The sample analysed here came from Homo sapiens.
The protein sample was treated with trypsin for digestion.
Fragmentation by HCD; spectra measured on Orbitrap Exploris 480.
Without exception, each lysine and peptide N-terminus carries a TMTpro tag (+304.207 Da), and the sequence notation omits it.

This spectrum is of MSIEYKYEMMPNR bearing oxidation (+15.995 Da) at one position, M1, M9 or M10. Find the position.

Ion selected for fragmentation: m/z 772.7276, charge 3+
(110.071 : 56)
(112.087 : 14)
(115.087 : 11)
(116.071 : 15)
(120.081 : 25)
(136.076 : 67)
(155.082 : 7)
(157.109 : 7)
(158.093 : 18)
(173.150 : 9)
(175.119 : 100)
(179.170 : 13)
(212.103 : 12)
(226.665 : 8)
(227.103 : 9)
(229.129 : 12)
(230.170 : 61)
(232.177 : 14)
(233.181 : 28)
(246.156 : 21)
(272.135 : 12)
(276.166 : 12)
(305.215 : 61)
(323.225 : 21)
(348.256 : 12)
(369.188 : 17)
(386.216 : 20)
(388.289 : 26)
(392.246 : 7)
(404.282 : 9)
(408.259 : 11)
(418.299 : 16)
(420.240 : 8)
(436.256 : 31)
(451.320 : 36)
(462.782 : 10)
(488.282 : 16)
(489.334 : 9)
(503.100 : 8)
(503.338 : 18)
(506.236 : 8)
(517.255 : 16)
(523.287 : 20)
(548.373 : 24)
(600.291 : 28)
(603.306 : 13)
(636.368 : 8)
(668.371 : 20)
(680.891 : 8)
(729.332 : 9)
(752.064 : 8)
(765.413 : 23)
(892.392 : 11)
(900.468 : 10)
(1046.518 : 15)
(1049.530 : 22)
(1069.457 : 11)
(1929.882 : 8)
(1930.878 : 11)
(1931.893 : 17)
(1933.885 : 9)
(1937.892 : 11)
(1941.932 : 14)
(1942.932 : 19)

For y4 at 517.255 and b9++ at 900.468, M9 gives a match and placement on M10 gives none. The observation of b1 at 436.256, b2 at 523.287 and b4 at 765.413 is consistent with M9 and inconsistent with M1. Answer: M9 (MSIEYKYEM[+15.9949]MPNR).

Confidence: 0.98
Ions assigned:
- 112.087: immonium R-NH3
- 136.076: immonium Y
- 157.109: y1-H2O
- 158.093: y1-NH3
- 175.119: y1
- 272.135: y2-NH3
- 305.215: intact tag
- 369.188: y3-NH3
- 386.216: y3
- 408.259: a1
- 436.256: b1
- 517.255: y4
- 523.287: b2
- 600.291: y5-CH4SO
- 636.368: b3
- 680.891: b6++
- 729.332: y6-CH4SO
- 765.413: b4
- 900.468: b9++